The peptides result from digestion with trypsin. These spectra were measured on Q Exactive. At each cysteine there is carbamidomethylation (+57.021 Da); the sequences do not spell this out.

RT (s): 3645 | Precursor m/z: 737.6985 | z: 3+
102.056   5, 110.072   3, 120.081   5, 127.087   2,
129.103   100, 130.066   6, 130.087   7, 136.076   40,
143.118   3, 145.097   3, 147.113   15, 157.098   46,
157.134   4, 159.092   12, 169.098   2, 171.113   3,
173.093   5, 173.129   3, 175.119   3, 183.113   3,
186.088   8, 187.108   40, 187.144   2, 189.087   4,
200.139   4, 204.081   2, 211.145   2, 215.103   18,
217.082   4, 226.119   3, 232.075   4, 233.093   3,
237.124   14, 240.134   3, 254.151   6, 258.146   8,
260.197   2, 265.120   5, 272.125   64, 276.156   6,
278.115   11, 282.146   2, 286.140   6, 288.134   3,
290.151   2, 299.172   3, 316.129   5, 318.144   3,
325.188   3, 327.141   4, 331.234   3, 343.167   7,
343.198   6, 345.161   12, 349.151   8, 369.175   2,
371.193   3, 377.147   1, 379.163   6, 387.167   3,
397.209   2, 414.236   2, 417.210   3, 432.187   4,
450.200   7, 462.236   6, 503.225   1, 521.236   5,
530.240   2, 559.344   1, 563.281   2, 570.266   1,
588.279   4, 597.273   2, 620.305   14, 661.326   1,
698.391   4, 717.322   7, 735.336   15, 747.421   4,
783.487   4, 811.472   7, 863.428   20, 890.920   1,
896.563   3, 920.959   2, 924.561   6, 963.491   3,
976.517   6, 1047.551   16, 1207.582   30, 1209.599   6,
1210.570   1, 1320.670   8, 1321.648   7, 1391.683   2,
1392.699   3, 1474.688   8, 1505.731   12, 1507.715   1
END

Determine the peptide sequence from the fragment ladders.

The neutral mass of the precursor (m/z 737.6985, 3+) is 2210.074 Da.

y ladder, read from the C-terminal end, beginning with water plus a proton (19.018):
y1 147.113: +128.095 = K
y2 276.156: +129.043 = E
y3 462.236: +186.080 = W
y4 563.281: +101.045 = T
y5 620.305: +57.024 = G
y6 735.336: +115.031 = D
y7 863.428: +128.092 = K
y8 976.517: +113.089 = L/I
y9 1047.551: +71.034 = A
y10 1207.582: +160.031 = C(+57.02)
y11 1320.670: +113.088 = L/I
y13 1505.731: +185.061 = a gap consistent with A + N, or G + Q
Intact peptide (MH+) less the final y ion: 705.35 = an open gap

b-ion ladder, read starting at the N-terminus, from a single proton (1.007):
b 157.098: +156.091 = a gap consistent with R, or G + V
b 272.125: +115.027 = D
b 371.193: +99.068 = V

Joining the ladders at b 371.193 and y 1505.731: 335.16 = an open gap

So far the sequence reads <gap 156.091>DV<gap 335.16><gap 185.061>LCALKDGTWEK, with masses in place of the unread parts. L is written for L/I.

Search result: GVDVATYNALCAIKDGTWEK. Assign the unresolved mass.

156.091 Da is GV, whose residues add up to 156.090.
335.16 Da is ATY, whose residues add up to 335.148.
185.061 Da is NA, whose residues add up to 185.080.
Total: 2210.068 Da calculated, 2210.074 Da from the precursor.

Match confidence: confident, 99%
Ions assigned:
mz,ion
102.06,imm E
129.10,a2
130.07,y2-NH3++
130.09,y1-NH3
136.08,imm Y
143.12,int(VA-CO)
145.10,int(AT-CO)
147.11,y1
157.10,b2
159.09,imm W
171.11,int(VA)
173.09,int(AT)
186.09,int(NA)
187.11,int(VD-CO)
204.08,int(CA-CO)
215.10,int(VD)
232.08,int(CA)
237.12,int(TY-CO)
258.15,y2-H2O
265.12,int(TY)
272.13,b3
276.16,y2
278.12,int(YN)
282.15,y4++
286.14,int(DVA)
288.13,int(TW)
299.17,int(NAL)
316.13,int(WE)
343.20,a4
345.16,int(ALC)
349.15,int(YNA)
371.19,b4
379.16,int(TYN)
414.24,int(IKDG)
450.20,int(ATYN)
462.24,y3
563.28,y4
620.31,y5
717.32,y6-H2O
735.34,y6
863.43,y7
920.96,y16++
976.52,y8
1047.55,y9
1207.58,y10
1320.67,y11
1505.73,y13